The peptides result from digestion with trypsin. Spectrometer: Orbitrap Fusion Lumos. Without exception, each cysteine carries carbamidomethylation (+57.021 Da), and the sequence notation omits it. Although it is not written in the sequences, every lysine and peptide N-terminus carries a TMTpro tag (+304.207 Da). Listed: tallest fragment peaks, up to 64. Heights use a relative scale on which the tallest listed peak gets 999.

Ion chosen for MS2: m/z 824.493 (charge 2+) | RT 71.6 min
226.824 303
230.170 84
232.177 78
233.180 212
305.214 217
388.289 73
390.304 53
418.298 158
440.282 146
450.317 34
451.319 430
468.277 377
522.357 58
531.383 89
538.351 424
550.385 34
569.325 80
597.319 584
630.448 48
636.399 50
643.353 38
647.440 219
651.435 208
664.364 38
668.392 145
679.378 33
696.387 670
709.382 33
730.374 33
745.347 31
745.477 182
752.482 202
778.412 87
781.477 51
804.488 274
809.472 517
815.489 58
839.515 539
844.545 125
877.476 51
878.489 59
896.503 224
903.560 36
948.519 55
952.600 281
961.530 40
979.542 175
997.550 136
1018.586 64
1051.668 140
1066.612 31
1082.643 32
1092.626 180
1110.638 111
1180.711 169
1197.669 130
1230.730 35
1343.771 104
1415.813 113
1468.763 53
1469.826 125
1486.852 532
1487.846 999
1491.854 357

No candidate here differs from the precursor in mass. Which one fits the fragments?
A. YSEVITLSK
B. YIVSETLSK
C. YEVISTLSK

Best fit: C
Matched b and y ions: 10 for A, 10 for B and 16 for C.

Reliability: firm, 99%
Explained peaks: y1 (451.32) | y2 (538.35) | y3 (651.44) | y4 (752.48) | y5 (839.52) | y6 (952.60) | y7 (1051.67) | y8 (1180.71) | b1 (468.28) | b2 (597.32) | b3 (696.39) | b4 (809.47) | b5 (896.50) | b6 (997.55) | b7 (1110.64) | b8 (1197.67) | b5-H2O (878.49) | b6-H2O (979.54) | b7-H2O (1092.63) | a1 (440.28) | a2 (569.33) | a3 (668.39) | a4 (781.48) | a7 (1082.64) | precursor-H2O++ (815.49) | whole tag (305.21)